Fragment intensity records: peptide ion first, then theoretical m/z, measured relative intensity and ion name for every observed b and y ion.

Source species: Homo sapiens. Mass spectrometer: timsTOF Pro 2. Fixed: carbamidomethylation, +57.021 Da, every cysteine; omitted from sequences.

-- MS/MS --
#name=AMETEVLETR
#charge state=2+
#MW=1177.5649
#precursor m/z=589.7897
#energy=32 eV
MZ,INTENSITY %,annotation
203.085,11,b2
276.167,45,y2
332.127,58,b3
405.209,44,y3
433.175,9,b4
518.293,100,y4
562.218,11,b5
617.362,86,y5
661.286,36,b6
746.404,93,y6
847.452,83,y7
903.413,11,b8
976.495,54,y8
1107.535,42,y9

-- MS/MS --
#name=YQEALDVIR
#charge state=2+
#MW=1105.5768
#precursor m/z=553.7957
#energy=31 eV
MZ,INTENSITY %,annotation
288.203,12,y2
292.129,100,b2
387.271,61,y3
421.172,30,b3
502.298,13,y4
615.382,22,y5
686.420,58,y6
720.320,11,b6
815.462,72,y7
943.521,25,y8

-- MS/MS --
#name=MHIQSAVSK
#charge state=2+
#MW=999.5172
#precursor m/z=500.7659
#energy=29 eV
MZ,INTENSITY %,annotation
234.145,39,y2
269.107,100,b2
333.213,24,y3
382.191,44,b3
404.250,10,y4
491.282,38,y5
510.249,36,b4
597.281,64,b5
619.341,22,y6
668.318,24,b6
732.425,65,y7
767.387,12,b7
869.484,23,y8

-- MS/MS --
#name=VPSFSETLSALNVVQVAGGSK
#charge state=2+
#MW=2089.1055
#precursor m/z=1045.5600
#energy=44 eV
MZ,INTENSITY %,annotation
284.160,35,b3
291.166,38,y3
419.225,82,y5
518.293,42,y6
646.352,68,y7
647.304,14,b6
745.420,100,y8
748.351,21,b7
861.435,33,b8
948.467,17,b9
958.532,40,y10
1132.589,35,b11
1444.768,31,b14

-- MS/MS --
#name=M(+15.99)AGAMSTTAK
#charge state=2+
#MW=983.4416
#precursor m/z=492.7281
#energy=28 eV
MZ,INTENSITY %,annotation
218.150,36,y2
219.080,8,b2
276.101,8,b3
319.198,30,y3
347.138,20,b4
420.245,36,y4
478.179,22,b5
507.277,100,y5
638.318,70,y6
666.259,38,b7
709.355,42,y7
766.376,44,y8
837.413,22,y9

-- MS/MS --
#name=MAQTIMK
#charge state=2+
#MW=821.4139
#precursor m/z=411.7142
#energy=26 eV
MZ,INTENSITY %,annotation
278.153,59,y2
331.143,42,b3
391.237,21,y3
432.191,49,b4
492.285,71,y4
620.344,64,y5
676.316,21,b6
691.381,100,y6

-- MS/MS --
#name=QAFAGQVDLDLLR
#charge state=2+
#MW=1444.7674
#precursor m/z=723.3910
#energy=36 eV
MZ,INTENSITY %,annotation
200.103,35,b2
288.203,100,y2
401.287,62,y3
475.230,16,b5
516.314,65,y4
629.398,43,y5
702.357,32,b7
744.425,62,y6
843.493,16,y7
971.552,35,y8
1028.573,37,y9
1099.611,22,y10

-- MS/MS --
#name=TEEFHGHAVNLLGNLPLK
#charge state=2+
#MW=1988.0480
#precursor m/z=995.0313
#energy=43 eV
MZ,INTENSITY %,annotation
357.250,85,y3
470.334,33,y4
644.267,70,b5
981.609,82,y9
1008.453,100,b9